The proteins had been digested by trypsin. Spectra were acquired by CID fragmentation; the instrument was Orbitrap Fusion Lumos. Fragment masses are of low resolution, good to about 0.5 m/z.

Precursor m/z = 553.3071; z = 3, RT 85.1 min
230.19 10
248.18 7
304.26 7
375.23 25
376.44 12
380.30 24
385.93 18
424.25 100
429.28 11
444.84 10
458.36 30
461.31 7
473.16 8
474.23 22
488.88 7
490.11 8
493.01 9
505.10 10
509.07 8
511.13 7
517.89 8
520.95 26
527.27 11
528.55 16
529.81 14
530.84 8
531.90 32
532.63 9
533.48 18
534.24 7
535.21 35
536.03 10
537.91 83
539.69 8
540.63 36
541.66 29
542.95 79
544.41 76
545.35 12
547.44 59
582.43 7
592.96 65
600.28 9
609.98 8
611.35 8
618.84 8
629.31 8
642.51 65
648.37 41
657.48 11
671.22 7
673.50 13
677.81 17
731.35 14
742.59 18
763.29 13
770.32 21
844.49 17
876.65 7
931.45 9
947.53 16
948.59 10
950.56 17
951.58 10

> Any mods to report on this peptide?
Yes. Reportable: a TMT 6/10/11-plex tag on the N-terminus.

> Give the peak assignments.
304.26 = y2; 375.23 = y3; 474.23 = y4; 673.50 = y6; 444.84 = y8 2+; 529.81 = y10 2+; 600.28 = b3; 657.48 = b4; 770.32 = b5; 429.28 = b6 2+; 592.96 = b9 2+; 642.51 = b10 2+; 677.81 = b11 2+; 742.59 = b12 2+; 527.27 = y5-H2O; 582.43 = b3-H2O; 629.31 = a4; 547.44 = parent-H2O 3+

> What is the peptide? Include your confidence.
[TMT6plex]-EQLGLSQQAVAER
Estimated probability: 99%
Close rivals: none close

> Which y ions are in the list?
y2, y3, y4, y6, y8 and y10.

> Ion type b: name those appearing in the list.
b3, b4, b5, b6, b9, b10, b11 and b12.

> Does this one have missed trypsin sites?
No missed cleavages.